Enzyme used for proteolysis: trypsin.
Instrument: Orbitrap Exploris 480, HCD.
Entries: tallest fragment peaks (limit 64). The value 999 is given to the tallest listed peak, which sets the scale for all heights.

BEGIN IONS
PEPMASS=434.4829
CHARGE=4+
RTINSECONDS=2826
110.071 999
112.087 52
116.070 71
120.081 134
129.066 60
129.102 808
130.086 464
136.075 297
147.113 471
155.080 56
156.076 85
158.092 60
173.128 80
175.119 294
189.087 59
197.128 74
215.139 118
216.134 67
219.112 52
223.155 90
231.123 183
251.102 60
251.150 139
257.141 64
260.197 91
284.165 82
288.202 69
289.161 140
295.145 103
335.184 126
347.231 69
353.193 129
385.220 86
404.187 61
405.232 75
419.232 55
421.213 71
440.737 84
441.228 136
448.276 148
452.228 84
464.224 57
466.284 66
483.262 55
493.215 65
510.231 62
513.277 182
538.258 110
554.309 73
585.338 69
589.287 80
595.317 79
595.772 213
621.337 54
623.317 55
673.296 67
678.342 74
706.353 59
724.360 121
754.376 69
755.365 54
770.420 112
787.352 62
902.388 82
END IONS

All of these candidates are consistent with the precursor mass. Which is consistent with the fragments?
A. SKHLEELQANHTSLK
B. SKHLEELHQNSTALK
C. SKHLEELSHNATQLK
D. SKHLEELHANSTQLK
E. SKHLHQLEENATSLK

Answer A: SKHLEELQANHTSLK.

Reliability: 0.99
Peak labels:
imm H: 110.071
y1-H2O: 129.102
y1-NH3: 130.086
y1: 147.113
int TS: 189.087
b2: 216.134
int HL-CO: 223.155
int HL: 251.150
y2: 260.197
y5-H2O++: 284.165
b5-H2O++: 289.161
b3-H2O: 335.184
y3: 347.231
b3: 353.193
b7++: 419.232
y8-H2O++: 440.737
y8-NH3++: 441.228
y4: 448.276
b4: 466.284
b8++: 483.262
y5: 585.338
b5: 595.317
b6-H2O: 706.353
b6: 724.360
y7: 770.420